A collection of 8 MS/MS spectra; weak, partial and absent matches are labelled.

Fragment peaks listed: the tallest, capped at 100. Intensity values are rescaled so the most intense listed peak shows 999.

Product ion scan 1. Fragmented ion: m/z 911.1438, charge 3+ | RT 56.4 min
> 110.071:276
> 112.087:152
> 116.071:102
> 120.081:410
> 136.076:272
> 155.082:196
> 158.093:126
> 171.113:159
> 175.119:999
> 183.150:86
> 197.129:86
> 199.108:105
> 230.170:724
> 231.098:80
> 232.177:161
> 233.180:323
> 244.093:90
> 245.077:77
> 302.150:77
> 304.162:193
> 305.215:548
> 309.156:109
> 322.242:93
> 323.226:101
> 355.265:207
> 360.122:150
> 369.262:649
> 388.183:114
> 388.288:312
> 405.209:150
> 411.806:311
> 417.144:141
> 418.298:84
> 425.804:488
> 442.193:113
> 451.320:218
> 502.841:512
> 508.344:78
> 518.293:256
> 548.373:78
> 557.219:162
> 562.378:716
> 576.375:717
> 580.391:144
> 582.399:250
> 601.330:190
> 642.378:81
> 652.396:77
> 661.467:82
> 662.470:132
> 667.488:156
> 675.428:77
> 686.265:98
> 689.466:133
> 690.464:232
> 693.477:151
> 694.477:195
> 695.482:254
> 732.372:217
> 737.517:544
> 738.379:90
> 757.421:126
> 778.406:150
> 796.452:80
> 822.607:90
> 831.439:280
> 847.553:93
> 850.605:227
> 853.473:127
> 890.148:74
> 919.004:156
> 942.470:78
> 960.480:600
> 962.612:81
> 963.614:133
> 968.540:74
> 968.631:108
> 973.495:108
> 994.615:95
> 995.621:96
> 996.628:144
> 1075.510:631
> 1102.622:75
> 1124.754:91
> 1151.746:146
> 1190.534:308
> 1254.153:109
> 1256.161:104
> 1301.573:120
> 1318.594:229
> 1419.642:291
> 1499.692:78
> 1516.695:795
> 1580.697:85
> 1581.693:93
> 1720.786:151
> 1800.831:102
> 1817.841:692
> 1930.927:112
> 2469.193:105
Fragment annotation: 175.119: y1+; 304.162: y2+; 405.209: y3+; 518.293: y4+; 1580.697: y13+; 737.517: b1+; 369.262: b1++; 850.605: b2+; 425.804: b2++; 502.841: b4++; 1151.746: b5+; 576.375: b5++; 675.428: b7++; 919.004: b11++; 968.540: b12++; 158.093: y1-NH3+; 388.183: y3-NH3+; 732.372: y6-CH4SO+; 831.439: y7-CH4SO+; 960.480: y8-CH4SO+; 1075.510: y9-CH4SO+; 1190.534: y10-CH4SO+; 1318.594: y11-CH4SO+; 1419.642: y12-CH4SO+; 1516.695: y13-CH4SO+; 1720.786: y15-CH4SO+; 1817.841: y16-CH4SO+; 1930.927: y17-CH4SO+; 822.607: a2+; 302.150: internal-PGF; 442.193: internal-PTQD; 557.219: internal-PTQDD; 686.265: internal-PTQDDE; 112.087: imm. R-NH3; 120.081: imm. F; 305.215: whole tag; 1581.693: y13+ 13C
ID: [TMTpro]-K[TMTpro]LPGFPTQDDEVM[Oxidation]MLTER
Match probability: 0.55
Also possible: [TMTpro]-K[TMTpro]LPGFPTQDDEVMM[Oxidation]LTER [0.45]
Precursor neutral mass: 2730.410 Da

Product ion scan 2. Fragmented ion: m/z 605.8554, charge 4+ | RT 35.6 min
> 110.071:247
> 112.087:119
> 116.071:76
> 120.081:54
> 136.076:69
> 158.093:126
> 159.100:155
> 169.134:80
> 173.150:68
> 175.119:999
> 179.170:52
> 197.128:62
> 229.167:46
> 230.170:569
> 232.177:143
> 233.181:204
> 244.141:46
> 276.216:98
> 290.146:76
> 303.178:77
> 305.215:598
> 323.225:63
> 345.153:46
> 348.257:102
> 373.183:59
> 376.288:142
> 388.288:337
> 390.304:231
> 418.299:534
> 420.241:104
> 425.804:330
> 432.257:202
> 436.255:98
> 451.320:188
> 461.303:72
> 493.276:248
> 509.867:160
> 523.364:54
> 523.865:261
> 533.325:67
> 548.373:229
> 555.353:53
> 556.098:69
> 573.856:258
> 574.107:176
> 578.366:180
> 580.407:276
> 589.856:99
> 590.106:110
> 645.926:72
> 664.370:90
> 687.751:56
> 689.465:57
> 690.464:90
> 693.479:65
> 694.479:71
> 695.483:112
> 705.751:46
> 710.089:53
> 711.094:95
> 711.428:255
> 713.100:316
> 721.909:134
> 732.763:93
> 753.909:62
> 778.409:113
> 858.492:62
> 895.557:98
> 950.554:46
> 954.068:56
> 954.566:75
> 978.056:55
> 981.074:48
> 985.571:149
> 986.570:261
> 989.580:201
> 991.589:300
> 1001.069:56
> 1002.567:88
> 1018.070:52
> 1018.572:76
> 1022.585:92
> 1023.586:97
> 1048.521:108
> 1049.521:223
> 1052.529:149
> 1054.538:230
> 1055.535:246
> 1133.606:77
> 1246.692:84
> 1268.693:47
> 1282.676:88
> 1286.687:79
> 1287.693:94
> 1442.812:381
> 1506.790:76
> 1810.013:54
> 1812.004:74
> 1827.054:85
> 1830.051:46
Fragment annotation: 175.119: y1+; 290.146: y2+; 418.299: b1+; 425.804: b2++; 523.865: b4++; 580.407: b5++; 645.926: b6++; 711.094: b10+++; 158.093: y1-NH3+; 373.183: y3-CH4SO+; 390.304: a1+; 589.856: parent-CH4SO++++; 112.087: imm. R-NH3; 305.215: whole tag; 590.106: parent-CH4SO++++ 13C
ID: [TMTpro]-IK[TMTpro]PVLMM[Oxidation]NK[TMTpro]M[Oxidation]DR
Match probability: 0.75
Also possible: [TMTpro]-IK[TMTpro]PVLM[Oxidation]M[Oxidation]NK[TMTpro]MDR [0.15]; [TMTpro]-IK[TMTpro]PVLM[Oxidation]MNK[TMTpro]M[Oxidation]DR [0.05]
Precursor neutral mass: 2419.392 Da

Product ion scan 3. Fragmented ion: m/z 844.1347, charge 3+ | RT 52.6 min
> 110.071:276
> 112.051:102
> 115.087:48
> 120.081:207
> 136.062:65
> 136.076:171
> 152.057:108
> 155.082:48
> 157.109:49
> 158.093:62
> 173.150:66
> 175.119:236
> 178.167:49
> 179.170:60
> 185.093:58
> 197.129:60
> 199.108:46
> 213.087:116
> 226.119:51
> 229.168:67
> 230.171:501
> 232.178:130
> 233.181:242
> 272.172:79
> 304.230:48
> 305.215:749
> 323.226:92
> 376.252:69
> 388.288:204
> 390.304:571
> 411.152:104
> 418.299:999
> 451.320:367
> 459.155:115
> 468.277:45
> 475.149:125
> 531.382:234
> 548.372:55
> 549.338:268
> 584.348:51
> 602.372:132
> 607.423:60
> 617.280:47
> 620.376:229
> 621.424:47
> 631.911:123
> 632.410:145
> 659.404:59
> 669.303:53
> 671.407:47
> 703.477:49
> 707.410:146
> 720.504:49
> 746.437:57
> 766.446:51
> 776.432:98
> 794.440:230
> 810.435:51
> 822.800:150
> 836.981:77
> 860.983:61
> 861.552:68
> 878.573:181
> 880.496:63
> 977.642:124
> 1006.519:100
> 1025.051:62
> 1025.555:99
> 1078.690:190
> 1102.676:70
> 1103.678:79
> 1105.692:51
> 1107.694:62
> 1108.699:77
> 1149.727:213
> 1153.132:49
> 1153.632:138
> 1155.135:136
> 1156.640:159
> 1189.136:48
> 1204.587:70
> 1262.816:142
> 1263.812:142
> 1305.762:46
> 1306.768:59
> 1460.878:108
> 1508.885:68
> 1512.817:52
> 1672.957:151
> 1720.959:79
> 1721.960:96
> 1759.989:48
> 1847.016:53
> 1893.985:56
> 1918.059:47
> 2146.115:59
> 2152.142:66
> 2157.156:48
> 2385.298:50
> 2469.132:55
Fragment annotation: 451.320: y1+; 607.423: y2+; 720.504: y3+; 878.573: y5+; 977.642: y6+; 1078.690: y7+; 1149.727: y8+; 1262.816: y9+; 631.911: y9++; 418.299: b1+; 549.338: b2+; 620.376: b3+; 707.410: b4+; 794.440: b5+; 1006.519: b7+; 703.477: y3-NH3+; 861.552: y5-NH3+; 1460.878: y11-CH4SO+; 1672.957: y13-CH4SO+; 1759.989: y14-CH4SO+; 1847.016: y15-CH4SO+; 1893.985: y15-NH3+; 1918.059: y16-CH4SO+; 776.432: b5-H2O+; 1204.587: b9-CH4SO+; 390.304: a1+; 766.446: a5+; 822.800: parent-CH4SO+++; 475.149: internal-PDM[Oxidation]D; 305.215: whole tag; 632.410: y9++ 13C; 1263.812: y9+ 13C
ID: [TMTpro]-IMASSPDM[Oxidation]DLATVSALRK[TMTpro]
Match probability: 0.99
Chemical formula: C96[13C]14H190N24[15N]4O34S2; Theoretical neutral mass: 2529.3792 Da; Precursor neutral mass: 2529.382 Da

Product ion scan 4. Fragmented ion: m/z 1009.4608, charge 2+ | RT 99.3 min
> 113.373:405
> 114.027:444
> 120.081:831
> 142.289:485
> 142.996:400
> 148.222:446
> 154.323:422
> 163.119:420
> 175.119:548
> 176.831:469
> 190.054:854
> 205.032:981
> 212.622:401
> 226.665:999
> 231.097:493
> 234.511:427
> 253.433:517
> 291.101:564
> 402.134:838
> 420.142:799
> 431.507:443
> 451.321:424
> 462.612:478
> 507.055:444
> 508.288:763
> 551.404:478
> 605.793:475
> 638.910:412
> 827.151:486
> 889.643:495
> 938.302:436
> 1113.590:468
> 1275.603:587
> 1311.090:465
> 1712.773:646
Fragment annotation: 175.119: y1+; 508.288: y4+; 190.054: b1+; 291.101: b2+; 420.142: b3+; 402.134: b3-H2O+; 120.081: imm. F
ID: [Acetyl]-M[Oxidation]TELETAM[Oxidation]GMIIDVFSR
Match probability: 0.60
Also possible: [Acetyl]-M[Oxidation]TELETAMGM[Oxidation]IIDVFSR [0.30]
Precursor neutral mass: 2016.907 Da

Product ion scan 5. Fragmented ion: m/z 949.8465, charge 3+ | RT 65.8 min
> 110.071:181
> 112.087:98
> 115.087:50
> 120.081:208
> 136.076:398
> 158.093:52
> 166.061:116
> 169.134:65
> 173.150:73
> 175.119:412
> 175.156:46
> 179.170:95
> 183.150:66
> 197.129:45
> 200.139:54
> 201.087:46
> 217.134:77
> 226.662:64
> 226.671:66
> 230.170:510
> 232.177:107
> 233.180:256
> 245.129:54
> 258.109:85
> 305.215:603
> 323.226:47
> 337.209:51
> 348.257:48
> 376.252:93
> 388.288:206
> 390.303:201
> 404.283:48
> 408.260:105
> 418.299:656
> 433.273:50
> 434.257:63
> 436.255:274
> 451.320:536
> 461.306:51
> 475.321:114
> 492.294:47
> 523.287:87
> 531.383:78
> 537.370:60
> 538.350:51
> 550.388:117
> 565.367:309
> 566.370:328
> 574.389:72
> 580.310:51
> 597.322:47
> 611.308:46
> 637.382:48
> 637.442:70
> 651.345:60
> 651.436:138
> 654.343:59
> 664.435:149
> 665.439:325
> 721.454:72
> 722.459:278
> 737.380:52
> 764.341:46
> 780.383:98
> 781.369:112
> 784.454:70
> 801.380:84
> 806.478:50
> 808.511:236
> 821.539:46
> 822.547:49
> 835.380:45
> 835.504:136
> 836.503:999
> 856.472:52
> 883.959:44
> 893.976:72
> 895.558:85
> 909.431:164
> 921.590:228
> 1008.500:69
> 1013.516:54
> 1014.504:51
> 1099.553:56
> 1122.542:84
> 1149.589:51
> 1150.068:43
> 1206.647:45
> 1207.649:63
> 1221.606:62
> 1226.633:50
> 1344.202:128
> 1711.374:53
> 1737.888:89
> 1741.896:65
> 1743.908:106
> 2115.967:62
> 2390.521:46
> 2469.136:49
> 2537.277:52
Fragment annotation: 451.320: y1+; 550.388: y2+; 651.436: y3+; 821.539: y5+; 1206.647: y18++; 436.255: b1+; 523.287: b2+; 651.345: b3+; 780.383: b4+; 909.431: b5+; 1008.500: b6+; 1122.542: b7+; 1221.606: b8+; 883.959: b12++; 597.322: y8-NH3++; 408.260: a1+; 112.087: imm. R-NH3; 120.081: imm. F; 305.215: whole tag; 822.547: y5+ 13C
ID: [TMTpro]-MSQEEVNVFRLEMEGITVK[TMTpro]
Match probability: 0.99
Chemical formula: C112[13C]14H209N27[15N]4O38S2; Theoretical neutral mass: 2846.5167 Da; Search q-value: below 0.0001; Precursor neutral mass: 2846.518 Da

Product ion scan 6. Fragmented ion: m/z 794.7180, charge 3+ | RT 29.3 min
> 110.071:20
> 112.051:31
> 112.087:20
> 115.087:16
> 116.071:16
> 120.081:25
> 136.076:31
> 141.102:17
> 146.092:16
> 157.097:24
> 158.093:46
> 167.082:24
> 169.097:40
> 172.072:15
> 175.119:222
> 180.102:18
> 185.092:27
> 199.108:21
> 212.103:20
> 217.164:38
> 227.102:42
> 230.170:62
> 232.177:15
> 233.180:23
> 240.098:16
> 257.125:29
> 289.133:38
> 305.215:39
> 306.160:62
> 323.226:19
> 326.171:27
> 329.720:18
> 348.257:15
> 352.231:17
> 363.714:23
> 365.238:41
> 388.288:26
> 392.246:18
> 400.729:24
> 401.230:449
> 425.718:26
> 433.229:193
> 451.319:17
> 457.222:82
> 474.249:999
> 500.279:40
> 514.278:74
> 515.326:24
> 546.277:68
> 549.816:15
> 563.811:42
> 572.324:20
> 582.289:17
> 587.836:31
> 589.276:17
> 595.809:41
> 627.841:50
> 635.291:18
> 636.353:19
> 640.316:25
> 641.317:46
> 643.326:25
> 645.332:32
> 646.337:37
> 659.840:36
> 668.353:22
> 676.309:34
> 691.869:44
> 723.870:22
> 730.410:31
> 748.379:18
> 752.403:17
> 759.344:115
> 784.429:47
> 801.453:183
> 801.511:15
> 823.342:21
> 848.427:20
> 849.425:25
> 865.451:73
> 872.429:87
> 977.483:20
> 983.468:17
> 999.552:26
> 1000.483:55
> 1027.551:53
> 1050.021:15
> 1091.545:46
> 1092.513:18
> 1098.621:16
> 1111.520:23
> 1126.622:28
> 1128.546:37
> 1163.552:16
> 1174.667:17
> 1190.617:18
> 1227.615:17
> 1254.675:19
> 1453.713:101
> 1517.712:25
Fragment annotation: 175.119: y1+; 306.160: y2+; 474.249: y4+; 589.276: y5+; 676.309: y6+; 823.342: y7+; 1517.712: y13+; 865.451: b5+; 433.229: b5++; 1091.545: b7+; 546.277: b7++; 1190.617: b8+; 595.809: b8++; 659.840: b9++; 723.870: b10++; 158.093: y1-NH3+; 289.133: y2-NH3+; 457.222: y4-NH3+; 759.344: y7-CH4SO+; 872.429: y8-CH4SO+; 1000.483: y9-CH4SO+; 1128.546: y10-CH4SO+; 1227.615: y11-CH4SO+; 1453.713: y13-CH4SO+; 515.326: b2-NH3+; 801.453: b5-CH4SO+; 848.427: b5-NH3+; 1027.551: b7-CH4SO+; 1126.622: b8-CH4SO+; 1254.675: b9-CH4SO+; 141.102: internal-PA-CO; 169.097: internal-PA; 199.108: internal-PE-CO; 227.102: internal-PE; 257.125: internal-QQ; 326.171: internal-PEV; 582.289: internal-PEVQQ; 112.087: imm. R-NH3; 305.215: whole tag
ID: [TMTpro]-RAM[Oxidation]ADPEVQQIM[Oxidation]SDPAMR
Match probability: 0.99
Chemical formula: C91[13C]7H165N27[15N]2O33S3; Theoretical neutral mass: 2381.1462 Da; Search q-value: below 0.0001; Precursor neutral mass: 2381.132 Da

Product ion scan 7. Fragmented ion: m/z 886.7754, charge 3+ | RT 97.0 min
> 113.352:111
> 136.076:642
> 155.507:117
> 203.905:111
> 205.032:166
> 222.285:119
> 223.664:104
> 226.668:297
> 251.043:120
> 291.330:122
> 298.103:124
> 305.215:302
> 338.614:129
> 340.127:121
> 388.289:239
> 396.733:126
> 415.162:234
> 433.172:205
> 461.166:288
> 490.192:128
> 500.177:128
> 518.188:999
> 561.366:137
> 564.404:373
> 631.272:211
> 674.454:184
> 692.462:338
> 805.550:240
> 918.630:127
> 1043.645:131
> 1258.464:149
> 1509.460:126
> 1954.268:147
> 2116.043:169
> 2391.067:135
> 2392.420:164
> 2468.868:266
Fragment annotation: 564.404: y2+; 461.166: b4+; 433.172: a4+; 305.215: whole tag
ID: [Acetyl]-METGRQRGASAEM[Oxidation]FAMPQGLK[TMTpro]
Match probability: 0.20
Also possible: [Acetyl]-METGRQRGASAEMFAM[Oxidation]PQGLK[TMTpro] [0.20]; [Acetyl]-M[Oxidation]ETGRQRGASAEMFAMPQGLK[TMTpro] [0.15]; [TMTpro]-APREEQQRSLEAPGWEDAER [0.10]; something else [0.35]
Precursor neutral mass: 2657.304 Da

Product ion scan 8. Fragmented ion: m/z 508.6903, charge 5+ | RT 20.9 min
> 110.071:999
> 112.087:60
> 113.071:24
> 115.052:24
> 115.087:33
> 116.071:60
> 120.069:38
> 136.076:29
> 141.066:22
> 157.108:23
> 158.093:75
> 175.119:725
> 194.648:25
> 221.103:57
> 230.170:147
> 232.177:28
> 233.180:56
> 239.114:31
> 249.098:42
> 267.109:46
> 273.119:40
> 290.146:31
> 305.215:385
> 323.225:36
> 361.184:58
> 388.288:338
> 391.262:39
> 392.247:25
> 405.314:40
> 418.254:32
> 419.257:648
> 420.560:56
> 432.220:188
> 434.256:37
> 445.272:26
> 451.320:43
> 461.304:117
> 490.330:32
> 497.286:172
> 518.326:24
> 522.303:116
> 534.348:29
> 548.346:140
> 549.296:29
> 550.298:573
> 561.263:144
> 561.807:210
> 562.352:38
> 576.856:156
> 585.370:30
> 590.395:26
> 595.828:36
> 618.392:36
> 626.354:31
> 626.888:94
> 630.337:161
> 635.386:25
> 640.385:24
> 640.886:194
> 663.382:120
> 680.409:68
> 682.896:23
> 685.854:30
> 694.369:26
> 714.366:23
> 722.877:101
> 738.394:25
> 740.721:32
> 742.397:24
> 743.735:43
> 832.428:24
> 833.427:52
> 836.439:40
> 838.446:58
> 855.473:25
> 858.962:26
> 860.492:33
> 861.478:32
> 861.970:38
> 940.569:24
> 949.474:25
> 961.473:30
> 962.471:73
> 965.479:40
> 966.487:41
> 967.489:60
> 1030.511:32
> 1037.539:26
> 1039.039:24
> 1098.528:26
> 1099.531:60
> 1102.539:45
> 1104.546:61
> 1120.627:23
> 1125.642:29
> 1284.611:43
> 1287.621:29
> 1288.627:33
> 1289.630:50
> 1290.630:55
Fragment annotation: 175.119: y1+; 290.146: y2+; 361.184: y3+; 432.220: y4+; 561.263: y5+; 497.286: y6++; 561.807: y7++; 630.337: y8++; 420.560: y8+++; 694.369: y9++; 722.877: y10++; 626.354: y11+++; 419.257: b1+; 550.298: b2+; 663.382: b3+; 548.346: b4++; 576.856: b5++; 640.886: b6++; 1125.642: b12++; 157.108: y1-H2O+; 158.093: y1-NH3+; 273.119: y2-NH3+; 685.854: y9-NH3++; 714.366: y10-NH3++; 391.262: a1+; 522.303: a2+; 635.386: a3+; 239.114: internal-HE-CO; 249.098: internal-HE-H2O; 267.109: internal-HE; 490.330: internal-K[TMTpro]G; 562.352: internal-EK[TMTpro]; 618.392: internal-K[TMTpro]GQ; 110.071: imm. H; 112.087: imm. R-NH3; 305.215: whole tag
ID: [TMTpro]-NMLK[TMTpro]GQHEK[TMTpro]EAADR
Match probability: 0.99
Chemical formula: C90[13C]21H186N26[15N]6O32S; Theoretical neutral mass: 2538.4158 Da; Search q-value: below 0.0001; Precursor neutral mass: 2538.415 Da

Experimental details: Origin (species): Homo sapiens. Experimental condition: strain: LNCaP; material: nuclear lysate. Proteolysis: trypsin. Instrument = Orbitrap Exploris 480; fragmentation = HCD.